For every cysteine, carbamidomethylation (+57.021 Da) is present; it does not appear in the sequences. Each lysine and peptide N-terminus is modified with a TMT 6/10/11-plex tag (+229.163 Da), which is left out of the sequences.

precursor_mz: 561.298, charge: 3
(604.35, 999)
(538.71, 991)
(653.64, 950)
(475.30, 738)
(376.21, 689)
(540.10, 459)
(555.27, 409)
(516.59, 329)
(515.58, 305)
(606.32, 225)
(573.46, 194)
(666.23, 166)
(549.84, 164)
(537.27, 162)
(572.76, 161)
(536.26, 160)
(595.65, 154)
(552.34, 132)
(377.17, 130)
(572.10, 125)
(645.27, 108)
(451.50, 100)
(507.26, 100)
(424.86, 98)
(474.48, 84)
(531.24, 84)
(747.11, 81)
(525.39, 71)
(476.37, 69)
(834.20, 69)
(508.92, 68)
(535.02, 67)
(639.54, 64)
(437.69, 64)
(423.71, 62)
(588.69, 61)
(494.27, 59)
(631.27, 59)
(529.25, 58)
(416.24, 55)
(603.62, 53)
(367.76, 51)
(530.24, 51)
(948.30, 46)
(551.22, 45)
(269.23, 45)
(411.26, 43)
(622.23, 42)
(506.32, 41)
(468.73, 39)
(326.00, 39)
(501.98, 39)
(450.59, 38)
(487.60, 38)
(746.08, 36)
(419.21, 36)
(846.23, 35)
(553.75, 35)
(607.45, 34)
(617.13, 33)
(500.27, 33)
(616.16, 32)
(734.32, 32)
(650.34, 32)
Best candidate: CFEPANQMVK (confident, 99%)
Modifications: only the fixed ones
Calculated mass: 1680.8733 Da
Matched intensity: 61%
Bond coverage: 7 of 9
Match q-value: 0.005
Stretches of unproven order: C1-F2, P4-A5
Marked peaks: 376.21 [y1], 475.30 [y2], 606.32 [y3], 734.32 [y4], 424.86 [y5^2], 508.92 [y7^2], 573.46 [y8^2], 537.27 [b2], 666.23 [b3], 948.30 [b6], 474.48 [b6^2], 538.71 [b7^2], 604.35 [b8^2], 653.64 [b9^2], 645.27 [b9-H2O^2 or b9-NH3^2], 555.27 [precursor-H2O^3], 377.17 [y1 iso1], 476.37 [y2 iso1], 607.45 [y3 iso1]

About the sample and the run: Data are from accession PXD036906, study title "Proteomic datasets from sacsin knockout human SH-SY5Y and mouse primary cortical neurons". Species sampled: Mus musculus. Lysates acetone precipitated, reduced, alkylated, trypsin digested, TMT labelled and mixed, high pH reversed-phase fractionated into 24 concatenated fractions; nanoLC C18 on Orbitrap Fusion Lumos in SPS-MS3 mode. Protein cleavage by trypsin. The fragments were produced by CID. Low-resolution MS/MS; allow 0.5 m/z on fragment masses.